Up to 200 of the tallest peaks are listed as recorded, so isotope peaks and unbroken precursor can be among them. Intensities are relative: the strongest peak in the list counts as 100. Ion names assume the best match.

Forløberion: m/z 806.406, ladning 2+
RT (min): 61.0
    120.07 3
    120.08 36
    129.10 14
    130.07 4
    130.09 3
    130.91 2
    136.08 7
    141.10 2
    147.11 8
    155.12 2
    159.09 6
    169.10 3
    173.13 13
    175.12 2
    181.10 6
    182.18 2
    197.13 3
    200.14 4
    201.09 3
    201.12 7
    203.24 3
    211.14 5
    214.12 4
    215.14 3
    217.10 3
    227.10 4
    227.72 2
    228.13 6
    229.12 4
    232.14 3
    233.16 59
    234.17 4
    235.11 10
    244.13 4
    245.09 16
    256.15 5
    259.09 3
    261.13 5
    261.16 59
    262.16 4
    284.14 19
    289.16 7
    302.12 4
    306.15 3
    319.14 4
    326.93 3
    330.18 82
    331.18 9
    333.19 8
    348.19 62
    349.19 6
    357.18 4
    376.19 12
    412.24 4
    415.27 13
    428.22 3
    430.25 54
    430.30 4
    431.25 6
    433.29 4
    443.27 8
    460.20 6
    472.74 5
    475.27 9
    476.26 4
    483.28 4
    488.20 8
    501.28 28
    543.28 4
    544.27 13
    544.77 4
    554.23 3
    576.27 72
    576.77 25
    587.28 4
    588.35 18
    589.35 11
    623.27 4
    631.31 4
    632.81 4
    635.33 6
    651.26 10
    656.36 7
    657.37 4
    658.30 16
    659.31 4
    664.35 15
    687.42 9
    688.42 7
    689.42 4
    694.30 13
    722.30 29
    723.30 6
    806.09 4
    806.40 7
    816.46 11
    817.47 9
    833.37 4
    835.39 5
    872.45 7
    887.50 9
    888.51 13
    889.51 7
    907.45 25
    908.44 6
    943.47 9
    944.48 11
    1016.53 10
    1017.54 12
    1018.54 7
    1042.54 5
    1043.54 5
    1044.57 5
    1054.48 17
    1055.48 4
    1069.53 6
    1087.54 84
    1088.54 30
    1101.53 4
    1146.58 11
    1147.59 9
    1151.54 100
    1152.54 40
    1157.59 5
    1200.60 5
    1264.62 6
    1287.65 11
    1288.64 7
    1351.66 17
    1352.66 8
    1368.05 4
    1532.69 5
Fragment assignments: y(1) at 147.11, y(2) at 333.19, y(3) at 430.25, y(4) at 501.28, y(5) at 664.35, y(7) at 907.45, y(8) at 1054.48, y(9) at 1151.54, y(9) 2+ at 576.27, y(10) at 1264.62, y(10) 2+ at 632.81, y(11) at 1351.66, b(2) at 261.16, b(3) at 348.19, y(1)-H2O at 129.10, y(1)-NH3 at 130.09, y(3)-H2O at 412.24, y(4)-H2O at 483.28, y(9)-CH4SO at 1087.54, y(9)-CH4SO 2+ at 544.27, y(11)-CH4SO at 1287.65, b(3)-H2O at 330.18, b(4)-H2O at 443.27, a(2) at 233.16, parent 2+ at 806.40, int(AP-CO) at 141.10, int(AP) at 169.10, int(SL-CO) at 173.13, int(SL) at 201.12, int(LP) at 211.14, int(PM[Oxidation]-CO) at 217.10, int(FS) at 235.11, int(PM[Oxidation]) at 245.09, int(PW-CO) at 256.15, int(PW) at 284.14, int(PM[Oxidation]G) at 302.12, int(PM[Oxidation]GW) at 488.20, int(PM[Oxidation]GWY) at 651.26, int(PM[Oxidation]GWYA) at 722.30, Imm-F at 120.08, Imm-Y at 136.08, Imm-W at 159.09, a(2) isotope at 234.17, b(2) isotope at 262.16, b(3)-H2O isotope at 331.18, b(3) isotope at 349.19, y(3) isotope at 431.25, y(9)-CH4SO 2+ isotope at 544.77, y(9) 2+ isotope at 576.77, int(PM[Oxidation]GWYA) isotope at 723.30, y(8) isotope at 1055.48, y(9)-CH4SO isotope at 1088.54, y(9) isotope at 1152.54, y(11) isotope at 1352.66
Candidates, best first:
#1 LFSLPM[Oxidation]GWYAPWK [99%]
Chemical formula: C81H110N16O17S
Calculated monoisotopic mass: 1610.7956 Da
Protein: Cof-like hydrolase (ANACAC_02596, B0MG86)
Neutral mass: 1610.797 Da
Order taken from the database: L1-F2, G7-W8
Apparently also in the isolation window: DAVKEISEAVNLEEAEVIVSGGR (3+, m/z 805.42): y(1) at 175.12, y(2) at 232.14, y(3) at 289.16, y(4) at 376.19, b(5) at 543.28, y(6) at 588.35, b(6) at 656.36, y(7) at 687.42, y(8) at 816.46, y(9) at 887.50, b(9) at 943.47, y(10) at 1016.53, b(10) at 1042.54

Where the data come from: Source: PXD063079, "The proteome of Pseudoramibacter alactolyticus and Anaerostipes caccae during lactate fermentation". Species in the dataset: Anaerostipes caccae and Pseudoramibacter alactolyticus. The sample: material: cells; time: mid-exponential phase. The proteins had been digested by trypsin. Instrument: Q Exactive, HCD.